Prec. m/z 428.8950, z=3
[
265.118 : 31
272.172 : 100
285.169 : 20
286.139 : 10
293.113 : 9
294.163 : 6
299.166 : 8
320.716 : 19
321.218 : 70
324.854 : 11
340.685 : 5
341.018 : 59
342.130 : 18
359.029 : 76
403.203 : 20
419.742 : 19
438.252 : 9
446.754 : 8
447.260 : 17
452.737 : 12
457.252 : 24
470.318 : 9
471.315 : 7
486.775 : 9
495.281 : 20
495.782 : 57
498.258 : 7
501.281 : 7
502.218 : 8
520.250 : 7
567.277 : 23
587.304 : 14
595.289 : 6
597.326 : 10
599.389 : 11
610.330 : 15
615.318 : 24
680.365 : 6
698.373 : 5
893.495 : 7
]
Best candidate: HRGFVTPEDVK (confidence 0.90)
Elemental formula: C57H89N17O17
Matched intensity: 8%
Bonds covered: 5 of 10
Protein: ATPase, AAA family (MXAN_5666, Q1D0L9)
Residues: 281-291
Species: Myxococcus xanthus
Observed mass: 1283.663 Da
Order not fixed by the main ion series: H1-R2, G3-F4, P7-D9, V10-K11
Ion assignments: 587.304 = y5 | 294.163 = b2 | 498.258 = b4 | 597.326 = b5 | 299.166 = b5^2 | 698.373 = b6 | 520.250 = b9^2 | 680.365 = b6-H2O | 340.685 = b6-H2O^2

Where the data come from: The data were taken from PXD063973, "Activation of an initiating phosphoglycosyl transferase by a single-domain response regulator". Derived from Myxococcus xanthus DK 1622. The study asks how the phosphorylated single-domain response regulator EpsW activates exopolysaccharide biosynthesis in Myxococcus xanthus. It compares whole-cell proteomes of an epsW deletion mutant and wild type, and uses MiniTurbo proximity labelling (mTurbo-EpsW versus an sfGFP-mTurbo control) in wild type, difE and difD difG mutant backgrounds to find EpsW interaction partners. The sample: strain: DK1622 background; material: cells. Proteins were digested with trypsin. MS instrument: Orbitrap Exploris 480 | fragmentation: HCD.